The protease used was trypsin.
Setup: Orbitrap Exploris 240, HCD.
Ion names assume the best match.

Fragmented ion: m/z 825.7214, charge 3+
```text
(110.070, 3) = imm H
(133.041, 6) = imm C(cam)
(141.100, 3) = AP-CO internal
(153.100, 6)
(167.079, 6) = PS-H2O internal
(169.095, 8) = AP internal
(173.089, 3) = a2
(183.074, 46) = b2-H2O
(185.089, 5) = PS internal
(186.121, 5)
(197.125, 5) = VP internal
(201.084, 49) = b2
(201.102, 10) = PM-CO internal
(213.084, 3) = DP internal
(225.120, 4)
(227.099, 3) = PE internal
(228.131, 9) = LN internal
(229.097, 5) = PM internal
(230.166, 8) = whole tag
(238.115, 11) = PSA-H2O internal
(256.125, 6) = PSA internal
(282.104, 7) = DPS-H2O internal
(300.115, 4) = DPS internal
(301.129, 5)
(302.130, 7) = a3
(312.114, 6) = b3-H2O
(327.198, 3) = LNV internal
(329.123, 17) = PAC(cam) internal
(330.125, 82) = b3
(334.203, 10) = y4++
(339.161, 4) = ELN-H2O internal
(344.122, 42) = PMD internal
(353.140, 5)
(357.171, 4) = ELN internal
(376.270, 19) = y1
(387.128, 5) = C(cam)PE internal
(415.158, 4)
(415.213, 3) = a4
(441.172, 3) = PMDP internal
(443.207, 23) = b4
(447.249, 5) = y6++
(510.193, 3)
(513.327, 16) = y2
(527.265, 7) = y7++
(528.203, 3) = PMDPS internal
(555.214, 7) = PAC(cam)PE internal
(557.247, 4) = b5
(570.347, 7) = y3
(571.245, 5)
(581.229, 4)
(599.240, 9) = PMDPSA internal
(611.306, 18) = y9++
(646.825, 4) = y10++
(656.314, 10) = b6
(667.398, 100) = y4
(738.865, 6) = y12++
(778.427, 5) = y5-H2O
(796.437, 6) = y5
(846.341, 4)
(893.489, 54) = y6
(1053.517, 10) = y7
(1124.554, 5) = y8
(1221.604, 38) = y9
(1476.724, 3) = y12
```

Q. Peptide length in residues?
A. Residue count: 21.

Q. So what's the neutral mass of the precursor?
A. Take the m/z, subtract 1.00728, multiply what remains by 3, and you get 2474.142 Da.

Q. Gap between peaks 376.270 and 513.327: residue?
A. The distance between the peaks is 137.057, which fits the residue mass of histidine (H), 137.059.

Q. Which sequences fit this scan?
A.
#1 (ac)-SAELNVPMDPSAPAC(cam)PEPGHK(tmt): 99%

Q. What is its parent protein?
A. Protein orai-2 (Orai2, Q8BH10), residues 2 to 22.